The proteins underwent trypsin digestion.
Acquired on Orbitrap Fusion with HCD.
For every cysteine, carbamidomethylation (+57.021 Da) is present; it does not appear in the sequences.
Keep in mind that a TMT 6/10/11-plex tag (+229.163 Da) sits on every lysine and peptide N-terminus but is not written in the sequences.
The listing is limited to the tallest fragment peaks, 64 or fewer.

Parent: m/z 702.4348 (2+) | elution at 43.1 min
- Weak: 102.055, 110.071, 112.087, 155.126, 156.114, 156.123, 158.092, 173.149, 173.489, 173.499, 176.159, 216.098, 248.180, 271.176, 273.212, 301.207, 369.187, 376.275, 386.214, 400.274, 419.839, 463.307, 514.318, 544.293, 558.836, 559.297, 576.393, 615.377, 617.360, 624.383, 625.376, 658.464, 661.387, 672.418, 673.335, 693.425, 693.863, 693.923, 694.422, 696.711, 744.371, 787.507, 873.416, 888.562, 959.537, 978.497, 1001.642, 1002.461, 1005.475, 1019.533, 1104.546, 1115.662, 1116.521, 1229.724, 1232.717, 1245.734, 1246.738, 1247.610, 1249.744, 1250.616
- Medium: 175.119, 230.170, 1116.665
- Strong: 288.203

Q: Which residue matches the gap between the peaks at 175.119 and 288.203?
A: They sit 113.084 apart, and that matches leucine or isoleucine (L/I) (residue mass 113.084).

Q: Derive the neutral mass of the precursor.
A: It comes to 1402.855 Da, via (m/z − 1.00728) × 2.

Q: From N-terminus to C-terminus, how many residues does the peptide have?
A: 8 residues.

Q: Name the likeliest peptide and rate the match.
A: AKETLDLR, 99%

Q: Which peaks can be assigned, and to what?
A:
m/z 175.12: y(1)
m/z 288.20: y(2)
m/z 617.36: y(5)
m/z 301.21: b(1)
m/z 658.46: b(2)
m/z 787.51: b(3)
m/z 888.56: b(4)
m/z 1001.64: b(5)
m/z 1116.67: b(6)
m/z 558.84: b(6)(2+)
m/z 615.38: b(7)(2+)
m/z 158.09: y(1)-NH3
m/z 271.18: y(2)-NH3
m/z 273.21: a(1)
m/z 693.43: parent-H2O(2+)
m/z 693.92: parent-NH3(2+)
m/z 102.06: Imm-E
m/z 112.09: Imm-R-NH3
m/z 230.17: tag ion
m/z 694.42: parent-NH3(2+) isotope

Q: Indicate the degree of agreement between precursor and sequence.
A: The m/z calculates to 702.4348, so the error is +0.1 ppm.

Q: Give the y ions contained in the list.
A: y1, y2 and y5.

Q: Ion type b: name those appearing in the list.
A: b1, b2, b3, b4, b5, b6 and b7.